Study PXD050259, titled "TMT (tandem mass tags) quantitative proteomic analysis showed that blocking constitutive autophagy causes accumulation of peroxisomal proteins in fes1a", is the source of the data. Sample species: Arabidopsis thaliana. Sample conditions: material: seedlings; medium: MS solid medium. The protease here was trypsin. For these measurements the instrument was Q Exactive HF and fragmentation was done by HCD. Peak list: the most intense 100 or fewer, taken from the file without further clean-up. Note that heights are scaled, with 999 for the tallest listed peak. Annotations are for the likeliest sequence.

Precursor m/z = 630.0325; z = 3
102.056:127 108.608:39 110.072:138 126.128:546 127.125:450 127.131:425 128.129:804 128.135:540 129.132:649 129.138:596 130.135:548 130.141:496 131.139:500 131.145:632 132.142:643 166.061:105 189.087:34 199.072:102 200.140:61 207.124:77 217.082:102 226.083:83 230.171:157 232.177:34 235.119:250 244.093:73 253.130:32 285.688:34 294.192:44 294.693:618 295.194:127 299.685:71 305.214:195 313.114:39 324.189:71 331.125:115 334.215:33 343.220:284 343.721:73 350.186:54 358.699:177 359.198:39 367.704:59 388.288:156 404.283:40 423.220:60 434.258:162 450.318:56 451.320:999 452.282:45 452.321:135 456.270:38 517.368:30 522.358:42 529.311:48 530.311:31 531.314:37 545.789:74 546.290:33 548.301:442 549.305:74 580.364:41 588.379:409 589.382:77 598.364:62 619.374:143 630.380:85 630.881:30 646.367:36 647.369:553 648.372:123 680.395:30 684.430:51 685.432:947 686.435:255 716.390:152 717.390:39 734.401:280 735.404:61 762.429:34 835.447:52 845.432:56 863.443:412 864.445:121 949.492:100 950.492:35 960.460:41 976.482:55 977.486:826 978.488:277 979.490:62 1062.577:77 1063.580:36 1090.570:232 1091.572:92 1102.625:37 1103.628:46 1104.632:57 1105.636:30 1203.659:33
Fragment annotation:
451.32	y1
588.38	y2
294.69	y2^2
685.43	y3
343.22	y3^2
434.26	b1
548.30	b2
647.37	b3
734.40	b4
863.44	b5
977.49	b6
1090.57	b7
1203.66	b8
716.39	b4-18
845.43	b5-18
960.46	b6-17
619.37	a3
835.45	a5
949.49	a6
1062.58	a7
189.09	int SE-28
199.07	int SE-18
207.12	int PH-28
217.08	int SE
226.08	int EN-18
235.12	int PH
244.09	int EN
313.11	int SEN-18
331.13	int SEN
102.06	Imm-E
110.07	Imm-H
305.21	intact tag
126.13	tag reporter
127.13	tag reporter
127.13	tag reporter
128.13	tag reporter
128.14	tag reporter
129.13	tag reporter
129.14	tag reporter
130.14	tag reporter
130.14	tag reporter
131.14	tag reporter
131.15	tag reporter
132.14	tag reporter
295.19	y2^2+i
343.72	y3^2+i
452.32	y1+i
549.31	b2+i
589.38	y2+i
648.37	b3+i
686.44	y3+i
717.39	b4-18+i
735.40	b4+i
864.45	b5+i
950.49	a6+i
978.49	b6+i
979.49	b6+2i
1063.58	a7+i
1091.57	b7+i
Call: (tmtpro)-ENVSENLIPHK(tmtpro) (secure, 99%)
Modifications: a TMTpro tag on the N-terminus and a TMTpro tag on K11; Chemical formula: C71[13C]14H140N18[15N]4O25; Calculated monoisotopic mass: 1887.0711 Da; Precursor mass error: +2.4 ppm; Bond coverage: 10 of 10; Observed mass: 1887.076 Da; Stretches of unproven order: none